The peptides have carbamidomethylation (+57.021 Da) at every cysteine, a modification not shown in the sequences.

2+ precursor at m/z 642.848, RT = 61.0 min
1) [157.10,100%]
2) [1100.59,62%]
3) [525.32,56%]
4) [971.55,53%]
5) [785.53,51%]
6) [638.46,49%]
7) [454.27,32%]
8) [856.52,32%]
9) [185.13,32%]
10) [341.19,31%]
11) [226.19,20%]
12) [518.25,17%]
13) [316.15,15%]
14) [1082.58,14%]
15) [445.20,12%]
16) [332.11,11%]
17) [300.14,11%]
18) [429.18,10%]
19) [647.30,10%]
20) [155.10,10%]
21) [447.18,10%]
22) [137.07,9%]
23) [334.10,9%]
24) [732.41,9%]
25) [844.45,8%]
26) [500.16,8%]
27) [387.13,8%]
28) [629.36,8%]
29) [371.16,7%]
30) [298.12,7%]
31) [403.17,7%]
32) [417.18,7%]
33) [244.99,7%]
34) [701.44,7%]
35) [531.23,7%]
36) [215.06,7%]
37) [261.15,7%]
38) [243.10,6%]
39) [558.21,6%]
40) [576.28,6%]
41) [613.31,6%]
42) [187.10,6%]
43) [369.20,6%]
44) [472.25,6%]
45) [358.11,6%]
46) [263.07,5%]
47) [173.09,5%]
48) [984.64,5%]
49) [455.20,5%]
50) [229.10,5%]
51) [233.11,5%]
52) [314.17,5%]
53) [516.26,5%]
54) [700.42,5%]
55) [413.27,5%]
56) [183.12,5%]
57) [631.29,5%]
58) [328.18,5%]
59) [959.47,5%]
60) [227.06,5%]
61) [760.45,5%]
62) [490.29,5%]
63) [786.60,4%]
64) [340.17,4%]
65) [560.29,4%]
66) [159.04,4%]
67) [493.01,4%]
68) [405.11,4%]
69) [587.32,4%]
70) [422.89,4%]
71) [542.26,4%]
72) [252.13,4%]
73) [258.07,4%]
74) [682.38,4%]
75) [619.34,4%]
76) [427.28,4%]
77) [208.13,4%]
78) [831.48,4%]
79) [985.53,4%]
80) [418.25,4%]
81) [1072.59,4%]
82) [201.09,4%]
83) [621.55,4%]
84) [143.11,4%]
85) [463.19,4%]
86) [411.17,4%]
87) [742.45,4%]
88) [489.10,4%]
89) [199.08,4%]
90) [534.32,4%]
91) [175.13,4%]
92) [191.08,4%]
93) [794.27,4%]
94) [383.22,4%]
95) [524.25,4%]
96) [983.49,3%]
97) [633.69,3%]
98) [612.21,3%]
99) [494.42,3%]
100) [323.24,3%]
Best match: ALEDAFLAIDAK[Label:13C(6)15N(2)]
Estimated probability: 99%
Lower-ranked matches: -
Calculated monoisotopic mass: 1283.6853 Da | Explained intensity: 62% | Bonds covered: 10 of 11 | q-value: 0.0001 | Observed mass: 1283.681 Da | Stretches of unproven order: A1-L2
Fragment ions:
mz,ion
137.07,y1-H2O
155.10,y1
157.10,a2
185.13,b2
208.13,y2-H2O
226.19,y2
314.17,b3
341.19,y3
411.17,b4-H2O
429.18,b4
454.27,y4
455.20,y4 isotope
472.25,a5
500.16,b5
525.32,y5
619.34,a6
629.36,b6-H2O
638.46,y6
647.30,b6
732.41,a7
742.45,b7-H2O
760.45,b7
785.53,y7
786.60,y7 isotope
831.48,b8
856.52,y8
971.55,y9
1082.58,y10-H2O
1100.59,y10

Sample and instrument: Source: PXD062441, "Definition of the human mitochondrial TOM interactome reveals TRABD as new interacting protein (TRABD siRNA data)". The biological source of the sample is Homo sapiens. The sample: strain: HEK293 Flp-In T-REx; material: whole cell lysate; medium: SILAC DMEM high glucose with 10% dialyzed FBS; time: 72 h after siRNA transfection; silac mix: TRABD siRNA versus non-targeting siRNA. For digestion, trypsin was used. MS/MS on Orbitrap Ascend, fragmentation by HCD. The fragment scans are low resolution (about ±0.5 m/z).